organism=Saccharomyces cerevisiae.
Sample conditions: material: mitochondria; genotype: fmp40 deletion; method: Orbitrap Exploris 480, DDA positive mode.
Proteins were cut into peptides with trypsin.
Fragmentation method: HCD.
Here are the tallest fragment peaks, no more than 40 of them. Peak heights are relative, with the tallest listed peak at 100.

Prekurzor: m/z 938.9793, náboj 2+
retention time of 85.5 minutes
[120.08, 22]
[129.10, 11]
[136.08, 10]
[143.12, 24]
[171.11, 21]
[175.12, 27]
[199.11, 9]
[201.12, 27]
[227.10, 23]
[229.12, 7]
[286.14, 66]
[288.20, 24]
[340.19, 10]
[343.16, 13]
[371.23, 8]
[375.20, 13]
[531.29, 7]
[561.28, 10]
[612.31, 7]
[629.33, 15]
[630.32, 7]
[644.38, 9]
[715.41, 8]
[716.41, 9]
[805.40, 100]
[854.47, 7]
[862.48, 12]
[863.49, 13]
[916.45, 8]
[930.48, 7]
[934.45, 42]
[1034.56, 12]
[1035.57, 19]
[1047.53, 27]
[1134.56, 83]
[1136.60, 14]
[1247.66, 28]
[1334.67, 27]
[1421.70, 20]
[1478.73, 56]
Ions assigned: 805.40 y6, 1134.56 y9, 286.14 b3, 1478.73 y13, 934.45 y7, 1247.66 y10, 1334.67 y11, 175.12 y1, 1047.53 y8, 201.12 SL internal, 143.12 a2, 227.10 EP internal, 120.08 imm. F, 171.11 b2, 1421.70 y12, 375.20 y3, 340.19 LEP internal, 561.28 y4, 199.11 EP-CO internal, 612.31 b7-H2O, 229.12 LD internal
Proposed peptides: {"GLDIGSSLSLEPFWAER": "confident, 99%"}
Formula: C85H129N21O27 | Error: +3.9 ppm | Share of listed intensity explained: 75% | Backbone bonds with an ion: 13 of 16 | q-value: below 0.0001 | Taxon: Saccharomyces cerevisiae | Residues whose order the peaks leave open: G1-L2, P12-F13, A15-E16